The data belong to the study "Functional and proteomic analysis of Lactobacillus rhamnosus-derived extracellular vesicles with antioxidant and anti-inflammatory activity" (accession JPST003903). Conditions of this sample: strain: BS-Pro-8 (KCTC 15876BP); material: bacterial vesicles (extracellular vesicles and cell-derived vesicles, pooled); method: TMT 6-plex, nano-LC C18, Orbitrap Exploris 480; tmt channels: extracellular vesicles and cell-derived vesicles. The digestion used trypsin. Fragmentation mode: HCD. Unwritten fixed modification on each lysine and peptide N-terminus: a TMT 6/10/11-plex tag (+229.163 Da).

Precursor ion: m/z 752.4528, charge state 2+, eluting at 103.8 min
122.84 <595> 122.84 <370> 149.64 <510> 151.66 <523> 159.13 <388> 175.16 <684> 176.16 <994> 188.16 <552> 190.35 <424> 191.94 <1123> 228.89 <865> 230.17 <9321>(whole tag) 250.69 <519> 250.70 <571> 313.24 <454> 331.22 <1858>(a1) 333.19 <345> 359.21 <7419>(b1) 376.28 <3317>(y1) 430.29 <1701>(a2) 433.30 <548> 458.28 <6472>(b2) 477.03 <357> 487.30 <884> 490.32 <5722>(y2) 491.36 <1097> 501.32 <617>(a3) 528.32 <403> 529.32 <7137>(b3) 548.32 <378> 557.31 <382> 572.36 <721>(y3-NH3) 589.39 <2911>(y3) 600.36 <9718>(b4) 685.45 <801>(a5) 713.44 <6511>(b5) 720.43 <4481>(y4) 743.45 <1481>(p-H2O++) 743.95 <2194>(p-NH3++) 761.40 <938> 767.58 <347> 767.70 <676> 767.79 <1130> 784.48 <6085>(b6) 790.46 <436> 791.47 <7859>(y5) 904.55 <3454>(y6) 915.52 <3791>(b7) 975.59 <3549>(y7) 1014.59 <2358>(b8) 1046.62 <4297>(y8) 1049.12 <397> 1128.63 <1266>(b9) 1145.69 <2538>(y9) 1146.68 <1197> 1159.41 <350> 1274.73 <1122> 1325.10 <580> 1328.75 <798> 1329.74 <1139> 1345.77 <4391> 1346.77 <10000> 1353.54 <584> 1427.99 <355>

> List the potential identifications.
EVAAIAMVNK
Certainty: 99%

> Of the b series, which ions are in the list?
b1, b2, b3, b4, b5, b6, b7, b8 and b9.

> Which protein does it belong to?
DhaL domain-containing protein (BWR10_07840, A0A5P5ZC52), residues 494 to 503; number of other genes with the same peptide: 2.

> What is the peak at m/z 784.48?
Peak at m/z 784.48, assigned b6: the first 6 residues (EVAAIA), charge 1+.